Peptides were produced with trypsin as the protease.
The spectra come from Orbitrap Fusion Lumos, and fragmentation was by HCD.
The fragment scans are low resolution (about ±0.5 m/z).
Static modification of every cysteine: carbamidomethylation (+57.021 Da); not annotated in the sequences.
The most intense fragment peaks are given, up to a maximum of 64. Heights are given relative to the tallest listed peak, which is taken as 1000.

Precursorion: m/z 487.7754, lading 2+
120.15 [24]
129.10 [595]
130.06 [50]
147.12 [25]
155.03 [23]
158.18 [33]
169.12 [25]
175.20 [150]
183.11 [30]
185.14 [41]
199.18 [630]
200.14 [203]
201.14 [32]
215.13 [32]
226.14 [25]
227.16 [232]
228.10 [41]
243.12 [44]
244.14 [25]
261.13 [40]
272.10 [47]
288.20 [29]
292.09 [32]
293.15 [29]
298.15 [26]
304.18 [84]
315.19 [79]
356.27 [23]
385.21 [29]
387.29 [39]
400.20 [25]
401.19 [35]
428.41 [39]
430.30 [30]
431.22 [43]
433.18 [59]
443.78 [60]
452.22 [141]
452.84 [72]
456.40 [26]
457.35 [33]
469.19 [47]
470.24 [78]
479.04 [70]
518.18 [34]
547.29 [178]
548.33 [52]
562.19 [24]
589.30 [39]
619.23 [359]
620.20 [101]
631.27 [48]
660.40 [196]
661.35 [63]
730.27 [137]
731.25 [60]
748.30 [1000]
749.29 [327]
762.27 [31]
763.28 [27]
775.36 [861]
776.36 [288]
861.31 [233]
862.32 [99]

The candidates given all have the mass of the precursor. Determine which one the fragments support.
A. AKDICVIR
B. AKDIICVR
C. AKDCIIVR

Answer: A

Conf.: confident, 99%
Peak identities: 158.18 is y1-17, 175.20 is y1, 183.11 is b2-17, 200.14 is b2, 288.20 is y2, 298.15 is b3-17, 315.19 is b3, 387.29 is y3, 452.22 is y7(2+), 547.29 is y4, 548.33 is y4 iso1, 660.40 is y5, 661.35 is y5 iso1, 775.36 is y6, 776.36 is y6 iso1